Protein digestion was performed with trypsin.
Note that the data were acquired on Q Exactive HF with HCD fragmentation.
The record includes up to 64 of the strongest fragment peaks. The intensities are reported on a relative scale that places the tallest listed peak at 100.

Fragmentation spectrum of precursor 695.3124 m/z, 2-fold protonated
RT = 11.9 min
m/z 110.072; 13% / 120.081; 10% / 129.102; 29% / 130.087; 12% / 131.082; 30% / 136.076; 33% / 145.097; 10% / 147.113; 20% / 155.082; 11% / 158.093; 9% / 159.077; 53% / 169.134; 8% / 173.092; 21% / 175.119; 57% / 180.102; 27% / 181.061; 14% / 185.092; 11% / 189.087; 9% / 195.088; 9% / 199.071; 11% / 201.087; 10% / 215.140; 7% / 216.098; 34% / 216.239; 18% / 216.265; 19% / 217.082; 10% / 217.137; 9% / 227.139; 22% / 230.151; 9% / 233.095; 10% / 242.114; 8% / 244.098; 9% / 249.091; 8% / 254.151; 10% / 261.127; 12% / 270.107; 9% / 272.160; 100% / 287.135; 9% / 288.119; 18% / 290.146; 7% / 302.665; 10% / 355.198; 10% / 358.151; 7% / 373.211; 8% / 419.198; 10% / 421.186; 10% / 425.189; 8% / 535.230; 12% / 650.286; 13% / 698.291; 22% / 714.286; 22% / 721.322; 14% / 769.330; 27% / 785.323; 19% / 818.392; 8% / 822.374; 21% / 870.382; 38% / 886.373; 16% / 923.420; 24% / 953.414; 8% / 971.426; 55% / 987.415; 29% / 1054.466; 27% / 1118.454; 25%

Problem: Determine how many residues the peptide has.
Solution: Number of residues: 12.

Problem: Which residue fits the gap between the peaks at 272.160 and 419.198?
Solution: Peak-to-peak difference 147.038; matches methionine (M) with oxidation, residue mass 147.035.

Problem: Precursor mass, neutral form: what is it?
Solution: Result 1388.610 Da; calc: (m/z − 1.00728) × 2.

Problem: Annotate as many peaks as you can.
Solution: 175.119 y1 +R | 290.146 y2 +D | 421.186 y3 +M | 535.230 y4 +N | 698.291 y5 +Y | 769.330 y6 +A | 870.382 y7 +T | 971.426 y8 +T | 1118.454 y9 +M[Oxidation] | 159.077 b2 +SA | 272.160 b3 +L | 419.198 b4 +M[Oxidation] | 158.093 y1-NH3 | 953.414 y8-H2O | 1054.466 y9-CH4SO | 254.151 b3-H2O | 355.198 b4-CH4SO | 131.082 a2 | 145.097 internal-TA-CO | 155.082 internal-TA-H2O | 173.092 internal-TA | 249.091 internal-M[Oxidation]T | 261.127 internal-LM[Oxidation] | 136.076 imm. Y

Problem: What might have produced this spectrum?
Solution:
#1 SALM[Oxidation]TTAYNMDR: 99%